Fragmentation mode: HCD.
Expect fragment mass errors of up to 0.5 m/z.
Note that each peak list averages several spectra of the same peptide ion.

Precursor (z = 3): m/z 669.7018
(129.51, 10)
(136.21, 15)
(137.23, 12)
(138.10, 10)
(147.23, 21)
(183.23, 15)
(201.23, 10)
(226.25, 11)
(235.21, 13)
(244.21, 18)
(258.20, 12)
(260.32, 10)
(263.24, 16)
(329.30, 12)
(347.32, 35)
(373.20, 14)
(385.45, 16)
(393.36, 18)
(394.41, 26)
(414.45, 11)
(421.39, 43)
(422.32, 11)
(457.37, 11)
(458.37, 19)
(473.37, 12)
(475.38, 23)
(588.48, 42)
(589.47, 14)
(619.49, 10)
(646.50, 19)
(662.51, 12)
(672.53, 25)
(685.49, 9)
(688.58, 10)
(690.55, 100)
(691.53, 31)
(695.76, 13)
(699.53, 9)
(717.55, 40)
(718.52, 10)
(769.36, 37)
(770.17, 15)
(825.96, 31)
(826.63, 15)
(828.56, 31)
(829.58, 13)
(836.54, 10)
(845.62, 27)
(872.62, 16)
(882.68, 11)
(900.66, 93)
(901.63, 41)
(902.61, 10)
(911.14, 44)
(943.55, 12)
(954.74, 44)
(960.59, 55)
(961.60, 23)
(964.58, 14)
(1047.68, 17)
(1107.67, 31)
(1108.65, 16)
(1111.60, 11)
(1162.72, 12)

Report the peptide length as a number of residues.
18 amino acid residues.

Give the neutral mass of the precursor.
The expression (m/z − 1.00728) × 3 evaluates to 2006.084 Da.

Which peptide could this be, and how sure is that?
{"AVLHPTAPLFDQELQSLK": "99%"}

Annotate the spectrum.
147.23 y1
260.32 y2
347.32 y3
475.38 y4
588.48 y5
717.55 y6
845.62 y7
960.59 y8
1107.67 y9
421.39 b4
619.49 b6
690.55 b7
394.41 b8^2
900.66 b9
1047.68 b10
1162.72 b11
329.30 y3-H2O
457.37 y4-H2O
458.37 y4-NH3
699.53 y6-H2O
828.56 y7-NH3
943.55 y8-NH3
672.53 b7-H2O
393.36 a4
662.51 a7
422.32 b4 isotope
589.47 y5 isotope
691.53 b7 isotope
718.52 y6 isotope
829.58 y7-NH3 isotope
901.63 b9 isotope
961.60 y8 isotope
1108.65 y9 isotope

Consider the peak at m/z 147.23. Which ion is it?
m/z 147.23 is assigned as y1, that is, the last residue (K), charge 1+.

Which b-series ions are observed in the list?
b4, b6, b7, b8, b9, b10 and b11.